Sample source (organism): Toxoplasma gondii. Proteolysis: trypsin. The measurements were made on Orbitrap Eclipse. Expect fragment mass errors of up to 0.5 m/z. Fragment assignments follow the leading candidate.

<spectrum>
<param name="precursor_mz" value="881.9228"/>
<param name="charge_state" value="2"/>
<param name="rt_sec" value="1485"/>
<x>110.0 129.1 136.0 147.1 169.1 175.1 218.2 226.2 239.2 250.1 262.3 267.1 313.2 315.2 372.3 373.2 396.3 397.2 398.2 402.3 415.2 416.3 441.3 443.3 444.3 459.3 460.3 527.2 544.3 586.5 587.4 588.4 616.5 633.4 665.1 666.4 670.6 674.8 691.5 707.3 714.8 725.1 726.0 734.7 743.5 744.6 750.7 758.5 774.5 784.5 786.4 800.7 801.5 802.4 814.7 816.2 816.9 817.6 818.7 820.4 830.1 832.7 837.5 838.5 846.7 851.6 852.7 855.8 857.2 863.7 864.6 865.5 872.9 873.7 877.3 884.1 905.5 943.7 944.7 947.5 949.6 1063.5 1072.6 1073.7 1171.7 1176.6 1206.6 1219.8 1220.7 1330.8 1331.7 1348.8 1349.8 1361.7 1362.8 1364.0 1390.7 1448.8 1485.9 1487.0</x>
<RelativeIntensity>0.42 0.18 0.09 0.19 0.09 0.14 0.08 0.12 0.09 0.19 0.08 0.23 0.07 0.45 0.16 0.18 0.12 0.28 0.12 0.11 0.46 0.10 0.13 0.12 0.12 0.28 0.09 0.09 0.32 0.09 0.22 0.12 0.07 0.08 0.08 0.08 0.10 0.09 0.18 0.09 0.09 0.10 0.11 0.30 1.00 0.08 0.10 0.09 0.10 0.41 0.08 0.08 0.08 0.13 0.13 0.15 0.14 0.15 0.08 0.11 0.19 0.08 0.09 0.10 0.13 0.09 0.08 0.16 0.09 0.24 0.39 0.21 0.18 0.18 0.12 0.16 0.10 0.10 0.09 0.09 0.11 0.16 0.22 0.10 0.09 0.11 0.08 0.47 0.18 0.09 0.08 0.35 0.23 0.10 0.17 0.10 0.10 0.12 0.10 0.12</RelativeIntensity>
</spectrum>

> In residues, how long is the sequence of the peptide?
15 amino acid residues.

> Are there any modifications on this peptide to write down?
Negative.

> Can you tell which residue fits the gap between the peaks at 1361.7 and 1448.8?
For a gap of 87.1, the match is serine (S), with residue mass 87.0.

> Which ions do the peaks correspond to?
- y1 +K, 147.1
- y2 +A, 218.2
- y3 +P, 315.2
- y4 +S, 402.3
- y5 +G, 459.3
- y6 +K, 587.4
- y9 +ENL, 943.7
- y10 +E, 1072.6
- y11 +F, 1219.8
- y12 +E, 1348.8
- y13 +H, 1485.9
- y13^2, 743.5
- b3 +NYH, 415.2
- b4 +E, 544.3
- b6 +FE, 820.4
- b8 +EN, 1063.5
- b9 +L, 1176.6
- b11 +KG, 1361.7
- b12 +S, 1448.8
- y5-H2O, 441.3
- b3-H2O, 397.2
- b4-NH3, 527.2
- b6-H2O, 802.4
- a2, 250.1
- prec-H2O^2, 872.9
- imm H, 110.0
- imm Y, 136.0
- b3 iso1, 416.3
- y5 iso1, 460.3
- y10 iso1, 1073.7
- y11 iso1, 1220.7
- y12 iso1, 1349.8

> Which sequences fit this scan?
- NYHEFEENLKGSPAK (0.99)